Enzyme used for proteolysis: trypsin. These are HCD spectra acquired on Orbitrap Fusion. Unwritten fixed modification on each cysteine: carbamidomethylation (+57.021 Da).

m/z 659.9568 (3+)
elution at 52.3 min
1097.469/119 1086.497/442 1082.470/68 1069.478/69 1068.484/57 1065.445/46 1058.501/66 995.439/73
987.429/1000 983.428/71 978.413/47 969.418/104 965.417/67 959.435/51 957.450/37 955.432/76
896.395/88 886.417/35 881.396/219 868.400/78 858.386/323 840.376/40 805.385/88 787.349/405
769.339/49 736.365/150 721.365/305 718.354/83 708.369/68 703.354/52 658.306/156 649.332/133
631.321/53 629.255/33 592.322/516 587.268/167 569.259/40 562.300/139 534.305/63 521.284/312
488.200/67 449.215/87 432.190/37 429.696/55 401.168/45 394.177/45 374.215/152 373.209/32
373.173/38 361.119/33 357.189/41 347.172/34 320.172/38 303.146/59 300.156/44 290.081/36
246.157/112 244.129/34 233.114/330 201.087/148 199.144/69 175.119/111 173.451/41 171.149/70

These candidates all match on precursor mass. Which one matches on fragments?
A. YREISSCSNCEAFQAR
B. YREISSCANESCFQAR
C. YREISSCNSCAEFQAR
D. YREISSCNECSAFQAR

Candidate A: YREISSCSNCEAFQAR.

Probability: 0.99
Peaks accounted for: 175.119 [y1]; 201.087 [EA internal]; 246.157 [y2]; 290.081 [CE internal]; 303.146 [b2-NH3]; 320.172 [b2]; 347.172 [AFQ internal]; 357.189 [y3-NH3]; 361.119 [CEA internal]; 374.215 [y3]; 432.190 [b3-NH3]; 449.215 [b3]; 521.284 [y4]; 534.305 [a4]; 562.300 [b4]; 592.322 [y5]; 629.255 [b10++]; 631.321 [b5-H2O]; 649.332 [b5]; 703.354 [y6-H2O]; 708.369 [a6]; 718.354 [b6-H2O]; 721.365 [y6]; 736.365 [b6]; 868.400 [a7]; 881.396 [y7]; 896.395 [b7]; 955.432 [a8]; 965.417 [b8-H2O]; 978.413 [y8-NH3]; 983.428 [b8]; 995.439 [y8]; 1065.445 [y9-NH3]; 1069.478 [a9]; 1082.470 [y9]; 1097.469 [b9]
Probable second peptide in the scan: KDEDVAEAEVVD, charge 2, m/z 659.80; its peaks: 233.114 [y2]; 244.129 [b2]; 373.173 [b3]; 488.200 [b4]; 587.268 [b5]; 658.306 [b6]; 787.349 [b7]; 858.386 [b8]; 987.429 [b9]; 1086.497 [b10]